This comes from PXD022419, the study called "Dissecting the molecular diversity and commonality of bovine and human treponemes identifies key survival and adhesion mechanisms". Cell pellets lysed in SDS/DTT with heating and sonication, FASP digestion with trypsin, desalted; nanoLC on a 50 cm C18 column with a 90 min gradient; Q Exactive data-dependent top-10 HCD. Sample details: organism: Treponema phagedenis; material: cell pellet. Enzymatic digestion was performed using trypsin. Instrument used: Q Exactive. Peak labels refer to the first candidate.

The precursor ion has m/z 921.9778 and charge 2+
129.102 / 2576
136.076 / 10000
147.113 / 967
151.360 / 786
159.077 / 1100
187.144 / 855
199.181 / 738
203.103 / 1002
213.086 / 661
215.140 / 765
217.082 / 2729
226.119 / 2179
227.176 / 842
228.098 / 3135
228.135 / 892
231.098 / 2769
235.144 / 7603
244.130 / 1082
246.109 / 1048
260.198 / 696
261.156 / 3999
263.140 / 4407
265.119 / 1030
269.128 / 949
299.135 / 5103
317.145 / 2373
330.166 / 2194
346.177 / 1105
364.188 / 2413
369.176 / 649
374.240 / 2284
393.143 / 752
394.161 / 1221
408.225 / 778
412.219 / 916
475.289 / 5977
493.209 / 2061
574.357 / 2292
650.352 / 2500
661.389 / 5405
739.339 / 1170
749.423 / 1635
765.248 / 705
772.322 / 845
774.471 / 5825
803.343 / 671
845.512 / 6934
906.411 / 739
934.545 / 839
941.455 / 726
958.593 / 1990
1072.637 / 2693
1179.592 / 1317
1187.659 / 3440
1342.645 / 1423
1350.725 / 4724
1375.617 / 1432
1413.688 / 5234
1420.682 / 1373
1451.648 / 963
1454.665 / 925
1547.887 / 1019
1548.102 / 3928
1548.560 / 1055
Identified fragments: 147.11 -> y1 | 261.16 -> y2 | 374.24 -> y3 | 475.29 -> y4 | 574.36 -> y5 | 661.39 -> y6 | 774.47 -> y7 | 845.51 -> y8 | 958.59 -> y9 | 1072.64 -> y10 | 1187.66 -> y11 | 1350.73 -> y12 | 263.14 -> b2 | 364.19 -> b3 | 129.10 -> y1-H2O | 244.13 -> y2-NH3 | 346.18 -> b3-H2O | 235.14 -> a2 | 187.14 -> internal TL-CO | 203.10 -> internal TE-CO | 213.09 -> internal TE-H2O | 215.14 -> internal TL | 228.14 -> internal NL | 231.10 -> internal TE | 265.12 -> internal YT | 393.14 -> internal YDN | 394.16 -> internal YTE | 136.08 -> imm Y
Top candidate: VYTEYDNLALSVTLNK
ID confidence: 99%
Explained intensity: 60%
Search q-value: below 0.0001
Neutral mass: 1841.941 Da
Stretches of unproven order: V1-Y2